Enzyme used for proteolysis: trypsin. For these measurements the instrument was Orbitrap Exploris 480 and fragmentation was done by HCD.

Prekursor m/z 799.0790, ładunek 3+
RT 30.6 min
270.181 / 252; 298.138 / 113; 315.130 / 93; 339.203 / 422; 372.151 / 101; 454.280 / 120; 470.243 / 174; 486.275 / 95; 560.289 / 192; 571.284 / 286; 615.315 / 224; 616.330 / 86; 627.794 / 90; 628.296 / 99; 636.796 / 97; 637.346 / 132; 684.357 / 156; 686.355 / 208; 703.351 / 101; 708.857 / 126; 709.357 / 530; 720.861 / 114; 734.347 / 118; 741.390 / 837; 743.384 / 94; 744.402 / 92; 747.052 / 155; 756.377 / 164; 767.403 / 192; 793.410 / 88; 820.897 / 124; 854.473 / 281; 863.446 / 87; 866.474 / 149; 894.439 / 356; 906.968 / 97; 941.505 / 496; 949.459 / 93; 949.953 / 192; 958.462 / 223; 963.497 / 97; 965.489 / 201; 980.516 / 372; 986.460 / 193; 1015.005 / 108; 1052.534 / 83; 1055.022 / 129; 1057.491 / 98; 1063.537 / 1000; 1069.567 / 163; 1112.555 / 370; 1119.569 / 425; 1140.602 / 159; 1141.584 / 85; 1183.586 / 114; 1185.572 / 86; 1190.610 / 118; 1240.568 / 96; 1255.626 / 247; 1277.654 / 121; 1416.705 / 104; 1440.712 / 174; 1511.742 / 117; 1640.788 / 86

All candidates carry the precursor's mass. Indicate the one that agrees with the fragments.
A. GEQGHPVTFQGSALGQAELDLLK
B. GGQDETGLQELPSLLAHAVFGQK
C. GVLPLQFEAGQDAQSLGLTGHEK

C, GVLPLQFEAGQDAQSLGLTGHEK.

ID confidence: very high, 99%
Peaks accounted for: 270.181: b3+, 315.130: int(QDA), 339.203: int(PLQ), 372.151: int(AGQD), 486.275: int(PLQF), 571.284: y5+, 615.315: int(PLQFE), 686.355: int(PLQFEA), 709.357: y20+++, 720.861: y14++, 741.390: y7+, 747.052: y21+++, 756.377: y15++, 793.410: p-NH3+++, 820.897: y16++, 854.473: y8+, 866.474: b8-H2O+, 894.439: y17++, 941.505: y9+, 949.459: y18-H2O++, 949.953: y18-NH3++, 958.462: y18++, 1015.005: y19++, 1052.534: y10-NH3+, 1055.022: y20-NH3++, 1063.537: y20++, 1069.567: y10+, 1140.602: b11+, 1255.626: b12+, 1440.712: y14+, 1511.742: y15+, 1640.788: y16+